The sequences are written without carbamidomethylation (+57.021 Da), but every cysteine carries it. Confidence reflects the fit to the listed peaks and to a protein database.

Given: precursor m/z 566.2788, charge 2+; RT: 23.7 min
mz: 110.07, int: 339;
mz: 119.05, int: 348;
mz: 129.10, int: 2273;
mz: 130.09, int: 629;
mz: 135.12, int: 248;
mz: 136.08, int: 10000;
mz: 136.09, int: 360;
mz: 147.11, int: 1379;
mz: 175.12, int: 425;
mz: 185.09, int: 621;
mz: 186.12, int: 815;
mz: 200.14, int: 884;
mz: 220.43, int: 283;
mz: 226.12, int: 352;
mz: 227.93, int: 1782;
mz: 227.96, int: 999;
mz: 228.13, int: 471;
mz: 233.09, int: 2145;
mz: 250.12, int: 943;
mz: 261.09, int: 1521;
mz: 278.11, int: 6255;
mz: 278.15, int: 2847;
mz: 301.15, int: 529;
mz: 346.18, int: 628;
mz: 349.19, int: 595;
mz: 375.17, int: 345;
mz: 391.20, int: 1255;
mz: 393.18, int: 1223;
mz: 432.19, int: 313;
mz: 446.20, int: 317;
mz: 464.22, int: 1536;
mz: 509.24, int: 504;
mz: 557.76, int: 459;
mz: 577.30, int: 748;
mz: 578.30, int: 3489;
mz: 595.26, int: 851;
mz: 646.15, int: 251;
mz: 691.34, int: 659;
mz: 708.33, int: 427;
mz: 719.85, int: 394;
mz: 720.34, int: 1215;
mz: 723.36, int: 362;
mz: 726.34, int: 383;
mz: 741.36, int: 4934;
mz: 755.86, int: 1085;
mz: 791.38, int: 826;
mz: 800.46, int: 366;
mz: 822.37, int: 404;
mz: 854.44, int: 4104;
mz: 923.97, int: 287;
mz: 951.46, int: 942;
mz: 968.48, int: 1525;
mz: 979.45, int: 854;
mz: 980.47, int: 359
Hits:
- YNLYGKDMK: 0.99
PTMs: none | Chemical formula: C51H78N12O15S | Calculated mass: 1130.5430 Da | Share of listed intensity explained: 72% | Bonds covered: 7 of 8 | Order not fixed by the main ion series: G5-K6
Ions assigned: {"147.11": "y1", "278.15": "y2", "393.18": "y3", "578.30": "y5", "741.36": "y6", "854.44": "y7", "968.48": "y8", "278.11": "b2", "391.20": "b3", "129.10": "y1-H2O", "130.09": "y1-NH3", "375.17": "y3-H2O", "723.36": "y6-H2O", "951.46": "y8-NH3", "261.09": "b2-NH3", "250.12": "a2", "557.76": "prec-NH3^2+", "186.12": "int GK", "200.14": "int NL-CO", "228.13": "int NL", "301.15": "int GKD", "349.19": "int YGK", "464.22": "int YGKD", "136.08": "imm(Y)"}

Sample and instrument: The study's record names Mus musculus and Heterocephalus glaber. The study asks how naked mole-rat hearts handle glycogen under anoxia and whether amylase protein is present in naked mole-rat and mouse organs. Heart, liver and brain homogenates from both species were separated by SDS-PAGE, and bands in the expected amylase size ranges were excised and analysed by proteomics to verify amylase. Recorded for this sample: extract: in-gel tryptic digest. The digest was prepared with trypsin. Acquisition: HCD on Orbitrap Exploris 480.